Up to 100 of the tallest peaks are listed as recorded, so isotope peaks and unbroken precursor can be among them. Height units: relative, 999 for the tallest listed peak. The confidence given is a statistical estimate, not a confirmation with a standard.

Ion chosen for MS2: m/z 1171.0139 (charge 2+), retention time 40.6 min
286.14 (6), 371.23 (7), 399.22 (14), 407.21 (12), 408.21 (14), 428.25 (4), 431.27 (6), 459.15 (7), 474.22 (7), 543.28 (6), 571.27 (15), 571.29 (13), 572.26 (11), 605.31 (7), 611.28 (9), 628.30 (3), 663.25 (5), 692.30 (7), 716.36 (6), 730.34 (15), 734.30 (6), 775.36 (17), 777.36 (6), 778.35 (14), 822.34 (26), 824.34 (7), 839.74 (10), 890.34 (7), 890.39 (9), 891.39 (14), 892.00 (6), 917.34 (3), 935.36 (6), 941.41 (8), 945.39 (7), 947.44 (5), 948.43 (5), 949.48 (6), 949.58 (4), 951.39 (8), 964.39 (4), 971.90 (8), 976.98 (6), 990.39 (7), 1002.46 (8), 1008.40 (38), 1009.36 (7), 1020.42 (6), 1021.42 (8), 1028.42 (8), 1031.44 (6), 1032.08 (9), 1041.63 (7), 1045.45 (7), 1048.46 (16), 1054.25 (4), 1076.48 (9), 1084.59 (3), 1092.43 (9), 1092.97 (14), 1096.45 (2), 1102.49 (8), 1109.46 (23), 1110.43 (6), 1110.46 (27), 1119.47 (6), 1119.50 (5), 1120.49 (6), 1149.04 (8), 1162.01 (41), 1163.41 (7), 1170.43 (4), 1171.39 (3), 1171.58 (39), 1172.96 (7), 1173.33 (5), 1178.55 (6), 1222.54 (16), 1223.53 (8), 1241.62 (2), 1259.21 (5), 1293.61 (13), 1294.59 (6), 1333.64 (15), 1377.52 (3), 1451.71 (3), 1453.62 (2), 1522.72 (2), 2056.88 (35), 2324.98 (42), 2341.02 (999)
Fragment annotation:
407.21 → y3 +TMR
822.34 → y7
951.39 → y8 +E
1008.40 → y9 +G
1109.46 → y10 +T
1222.54 → y11 +L
971.90 → y19^2
1092.97 → y21^2 +EI
286.14 → b3 +GVE
399.22 → b4 +I
571.27 → b6 +GD
628.30 → b7 +G
775.36 → b8 +F
890.39 → b9 +D
1048.46 → b11 +SA
1119.50 → b12 +A
1333.64 → b14 +LT
990.39 → y9-18
1092.43 → y10-17
371.23 → a4
1162.01 → prec-18^2
2341.02 → prec
1110.46 → y10+i
1120.49 → b12+i
1223.53 → y11+i
Candidate: GVEIGDGFDSAALTGEDNADTMR (90%)
Modifications: none; Monoisotopic mass: 2340.0176 Da; Precursor error: -1.9 ppm; Explained intensity: 71%; Bond coverage: 14 of 22; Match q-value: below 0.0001; Protein: Chorismate synthase (aroC, B8H3W7); Protein positions: 247-269

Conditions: Organism(s): Caulobacter vibrioides NA1000. The digestion used trypsin. The peptides were measured on timsTOF Pro.